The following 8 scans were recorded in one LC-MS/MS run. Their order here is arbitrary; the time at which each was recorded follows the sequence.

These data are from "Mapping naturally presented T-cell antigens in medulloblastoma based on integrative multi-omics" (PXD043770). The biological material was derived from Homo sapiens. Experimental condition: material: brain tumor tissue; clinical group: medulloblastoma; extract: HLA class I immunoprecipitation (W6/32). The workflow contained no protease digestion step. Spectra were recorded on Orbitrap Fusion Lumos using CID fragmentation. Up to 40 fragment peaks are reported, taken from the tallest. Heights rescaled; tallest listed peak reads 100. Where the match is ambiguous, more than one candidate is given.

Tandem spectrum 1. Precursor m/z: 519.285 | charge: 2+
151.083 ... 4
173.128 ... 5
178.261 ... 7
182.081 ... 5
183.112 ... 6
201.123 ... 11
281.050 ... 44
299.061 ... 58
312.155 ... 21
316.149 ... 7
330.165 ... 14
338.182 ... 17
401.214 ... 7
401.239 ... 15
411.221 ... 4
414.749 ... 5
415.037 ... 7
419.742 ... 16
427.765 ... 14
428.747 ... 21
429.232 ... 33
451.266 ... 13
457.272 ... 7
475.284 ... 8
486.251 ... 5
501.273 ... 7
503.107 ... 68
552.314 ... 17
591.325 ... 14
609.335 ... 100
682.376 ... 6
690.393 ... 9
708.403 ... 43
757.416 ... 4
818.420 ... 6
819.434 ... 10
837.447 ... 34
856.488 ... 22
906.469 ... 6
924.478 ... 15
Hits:
1. ISEVGTIRY (0.99)
What each peak is: a2 173.128; y1 182.081; b2-18 183.112; b2 201.123; b3-18 312.155; int(SEV) 316.149; b3 330.165; y2 338.182; a4 401.239; b4-18 411.221; b8-18^2+ 419.742; b8^2+ 428.747; b4 429.232; y3 451.266; b5 486.251; y4 552.314; y5-18 591.325; y5 609.335; b7-18 682.376; y6-18 690.393; y6 708.403; y7-18 819.434; y7 837.447; b8 856.488; y8-18 906.469; y8 924.478
Eluted at 44.8 min

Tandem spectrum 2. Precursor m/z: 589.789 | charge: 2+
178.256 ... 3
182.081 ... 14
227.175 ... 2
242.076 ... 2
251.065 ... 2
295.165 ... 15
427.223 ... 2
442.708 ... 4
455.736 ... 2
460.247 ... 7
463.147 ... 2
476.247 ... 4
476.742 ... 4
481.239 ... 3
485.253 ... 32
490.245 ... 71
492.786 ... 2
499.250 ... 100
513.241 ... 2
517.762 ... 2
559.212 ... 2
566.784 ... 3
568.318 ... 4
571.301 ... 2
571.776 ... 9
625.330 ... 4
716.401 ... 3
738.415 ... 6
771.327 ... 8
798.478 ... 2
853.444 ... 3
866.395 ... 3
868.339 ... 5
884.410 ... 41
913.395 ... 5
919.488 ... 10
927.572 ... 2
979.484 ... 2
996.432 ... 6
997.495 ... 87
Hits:
1. GSDPREELLY (0.99)
What each peak is: y1 182.081; int(LL) 227.175; b3-18 242.076; y2 295.165; b8^2+ 442.708; y7^2+ 460.247; b9-18^2+ 490.245; b9^2+ 499.250; b5 513.241; y8^2+ 517.762; int(PREEL) 625.330; int(PREELL) 738.415; b7 771.327; b8-18 866.395; b8 884.410; y7 919.488; b9-18 979.484; b9 997.495
Eluted at 50.3 min

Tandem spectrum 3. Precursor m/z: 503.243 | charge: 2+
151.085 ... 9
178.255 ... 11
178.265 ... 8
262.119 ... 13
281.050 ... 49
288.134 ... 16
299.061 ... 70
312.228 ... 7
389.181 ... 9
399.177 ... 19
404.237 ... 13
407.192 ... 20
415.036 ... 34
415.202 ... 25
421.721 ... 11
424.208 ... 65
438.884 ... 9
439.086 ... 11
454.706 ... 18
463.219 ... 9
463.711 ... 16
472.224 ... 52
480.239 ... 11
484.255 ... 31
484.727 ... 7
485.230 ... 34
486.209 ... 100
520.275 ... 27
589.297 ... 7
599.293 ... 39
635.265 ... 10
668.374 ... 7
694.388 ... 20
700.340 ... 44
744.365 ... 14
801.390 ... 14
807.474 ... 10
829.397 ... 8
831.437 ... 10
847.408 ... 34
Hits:
1. GTFTLSHGW (0.99)
What each peak is: y2 262.119; b3-18 288.134; b4-18 389.181; y3 399.177; b4 407.192; y7-18^2+ 415.202; y7^2+ 424.208; y4 486.209; b5 520.275; b6-18 589.297; y5 599.293; y6 700.340; b7 744.365; b8 801.390; y7-18 829.397; y7 847.408
Eluted at 56.0 min

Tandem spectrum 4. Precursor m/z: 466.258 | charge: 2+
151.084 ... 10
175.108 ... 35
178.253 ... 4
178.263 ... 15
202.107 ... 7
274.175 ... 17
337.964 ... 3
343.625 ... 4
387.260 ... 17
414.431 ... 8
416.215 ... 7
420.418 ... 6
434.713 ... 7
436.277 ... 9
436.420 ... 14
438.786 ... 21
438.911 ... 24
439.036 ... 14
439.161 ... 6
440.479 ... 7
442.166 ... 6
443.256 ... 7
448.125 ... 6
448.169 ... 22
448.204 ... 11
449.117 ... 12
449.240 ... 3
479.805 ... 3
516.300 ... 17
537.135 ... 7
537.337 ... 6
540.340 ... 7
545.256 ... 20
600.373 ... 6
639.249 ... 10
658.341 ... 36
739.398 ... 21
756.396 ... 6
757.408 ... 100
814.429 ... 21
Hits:
1. SLSQELVGV (0.99)
What each peak is: y2 175.108; y3 274.175; y4 387.260; b4 416.215; y5 516.300; b5 545.256; b6 658.341; b7-18 739.398; b7 757.408; b8 814.429
Eluted at 63.2 min

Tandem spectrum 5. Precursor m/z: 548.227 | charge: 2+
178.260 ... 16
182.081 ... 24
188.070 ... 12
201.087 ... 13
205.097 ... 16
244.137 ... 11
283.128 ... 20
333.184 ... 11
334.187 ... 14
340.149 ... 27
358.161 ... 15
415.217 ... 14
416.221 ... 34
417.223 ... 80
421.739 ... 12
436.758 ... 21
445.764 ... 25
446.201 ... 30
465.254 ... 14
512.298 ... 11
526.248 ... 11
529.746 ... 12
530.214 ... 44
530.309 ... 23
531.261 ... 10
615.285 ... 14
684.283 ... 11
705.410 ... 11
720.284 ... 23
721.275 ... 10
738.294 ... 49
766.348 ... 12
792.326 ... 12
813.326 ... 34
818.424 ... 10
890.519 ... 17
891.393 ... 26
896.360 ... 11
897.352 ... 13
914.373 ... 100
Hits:
1. ELDPDNETY (0.99)
What each peak is: y1 182.081; y2 283.128; b3-18 340.149; b3 358.161; b6 684.283; y6-18 720.284; y6 738.294; b7 813.326; b8-18 896.360; b8-17 897.352; b8 914.373
Eluted at 43.7 min

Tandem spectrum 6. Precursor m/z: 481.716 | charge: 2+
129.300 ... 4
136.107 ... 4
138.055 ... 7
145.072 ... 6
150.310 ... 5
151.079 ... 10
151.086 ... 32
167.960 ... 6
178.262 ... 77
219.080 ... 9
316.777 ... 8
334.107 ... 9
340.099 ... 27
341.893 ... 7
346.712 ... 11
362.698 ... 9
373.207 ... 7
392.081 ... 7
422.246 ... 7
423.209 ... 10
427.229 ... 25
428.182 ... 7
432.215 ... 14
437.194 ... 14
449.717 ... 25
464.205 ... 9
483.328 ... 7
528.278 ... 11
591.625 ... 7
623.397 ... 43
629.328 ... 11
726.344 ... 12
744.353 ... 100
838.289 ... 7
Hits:
1. AM[Oxidation]DTTVTHA (0.99)
What each peak is: b2 219.080; b3 334.107; y4 427.229; b8-18^2+ 428.182; b8^2+ 437.194; parent-64^2+ 449.717; y5 528.278; y6 629.328; y7-18 726.344; y7 744.353
Eluted at 18.0 min

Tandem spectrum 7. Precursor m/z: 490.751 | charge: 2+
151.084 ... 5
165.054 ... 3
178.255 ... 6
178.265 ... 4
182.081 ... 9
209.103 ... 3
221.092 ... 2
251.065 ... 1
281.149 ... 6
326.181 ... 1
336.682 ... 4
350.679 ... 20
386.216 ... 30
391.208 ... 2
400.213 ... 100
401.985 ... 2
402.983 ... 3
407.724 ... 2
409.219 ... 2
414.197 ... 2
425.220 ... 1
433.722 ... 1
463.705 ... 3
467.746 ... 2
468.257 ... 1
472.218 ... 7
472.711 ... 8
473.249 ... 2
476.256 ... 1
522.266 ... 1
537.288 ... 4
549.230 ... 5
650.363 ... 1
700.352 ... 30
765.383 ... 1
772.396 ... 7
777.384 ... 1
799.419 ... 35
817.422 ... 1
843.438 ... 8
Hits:
1. HARTAYVY (0.98)
What each peak is: y1 182.081; b2 209.103; y2 281.149; b6^2+ 350.679; b7-18^2+ 391.208; b7^2+ 400.213; b5 537.288; b6 700.352; y6 772.396; b7 799.419; y7 843.438
Eluted at 22.9 min

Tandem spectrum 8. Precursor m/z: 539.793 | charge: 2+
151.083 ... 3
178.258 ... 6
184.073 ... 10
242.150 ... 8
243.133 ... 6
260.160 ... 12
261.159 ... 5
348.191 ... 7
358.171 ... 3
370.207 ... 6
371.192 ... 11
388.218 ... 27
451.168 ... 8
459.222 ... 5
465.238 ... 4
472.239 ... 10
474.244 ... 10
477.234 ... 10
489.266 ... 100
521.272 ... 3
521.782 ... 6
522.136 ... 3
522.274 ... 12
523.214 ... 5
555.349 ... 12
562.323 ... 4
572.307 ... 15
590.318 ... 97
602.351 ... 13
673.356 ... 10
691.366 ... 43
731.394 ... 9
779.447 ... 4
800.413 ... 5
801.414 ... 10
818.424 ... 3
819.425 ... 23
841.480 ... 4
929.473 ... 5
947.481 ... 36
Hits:
1. FLSELTQQL (0.99)
What each peak is: y2-18 242.150; y2-17 243.133; y2 260.160; b2 261.159; b3 348.191; int(TQQ) 358.171; y3-18 370.207; y3-17 371.192; y3 388.218; b4-18 459.222; y4-17 472.239; b4 477.234; y4 489.266; a5 562.323; b5-18 572.307; b5 590.318; y5 602.351; b6-18 673.356; b6 691.366; y6 731.394; y7-18 800.413; b7-18 801.414; y7 818.424; b7 819.425; b8-18 929.473; b8 947.481
Eluted at 74.1 min